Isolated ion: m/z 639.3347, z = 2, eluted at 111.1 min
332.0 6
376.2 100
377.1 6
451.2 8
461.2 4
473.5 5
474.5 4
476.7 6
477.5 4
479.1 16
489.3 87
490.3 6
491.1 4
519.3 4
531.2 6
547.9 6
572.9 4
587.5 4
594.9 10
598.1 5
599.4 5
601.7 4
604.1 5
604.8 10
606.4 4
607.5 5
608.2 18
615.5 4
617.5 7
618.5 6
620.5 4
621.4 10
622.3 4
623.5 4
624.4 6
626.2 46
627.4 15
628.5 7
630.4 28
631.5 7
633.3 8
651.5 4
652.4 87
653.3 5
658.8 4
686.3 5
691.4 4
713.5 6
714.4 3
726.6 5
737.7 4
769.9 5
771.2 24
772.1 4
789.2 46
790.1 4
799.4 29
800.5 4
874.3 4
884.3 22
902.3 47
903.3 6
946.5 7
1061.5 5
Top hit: SEDFFYIK[TMT6plex] (0.99)
Mods: a TMT 6/10/11-plex tag on K8; Elemental formula: C59[13C]4H89N10[15N]O17; Theoretical neutral mass: 1276.6542 Da; Error: +0.5 ppm; Intensity explained: 74%; Bonds covered: 6 of 7; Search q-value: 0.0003; From protein: Leucine zipper putative tumor suppressor 1 (LZTS1, Q9Y250); Protein's organism: Homo sapiens; Precursor neutral mass: 1276.655 Da
Peak assignments: b3 332.0, y1 376.2, y1 M+1 377.1, a4 451.2, b4-H2O 461.2, b4 479.1, y2 489.3, y2 M+1 490.3, b5-H2O 608.2, b5 626.2, prec-H2O²⁺ 630.4, y3 652.4, y3 M+1 653.3, b6-H2O 771.2, b6-H2O M+1 772.1, b6 789.2, b6 M+1 790.1, y4 799.4, y4 M+1 800.5, a7 874.3, b7-H2O 884.3, b7 902.3, b7 M+1 903.3, y5 946.5, y6 1061.5

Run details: The sample was prepared from Homo sapiens. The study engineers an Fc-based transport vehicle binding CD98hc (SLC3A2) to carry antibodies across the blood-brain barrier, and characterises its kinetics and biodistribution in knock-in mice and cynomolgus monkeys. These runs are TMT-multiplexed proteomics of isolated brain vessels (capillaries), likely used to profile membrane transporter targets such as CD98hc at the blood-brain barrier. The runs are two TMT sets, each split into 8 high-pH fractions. enzyme=trypsin. The peptide ions were fragmented by CID; the mass spectrometer was Orbitrap Fusion. Expect fragment mass errors of up to 0.5 m/z.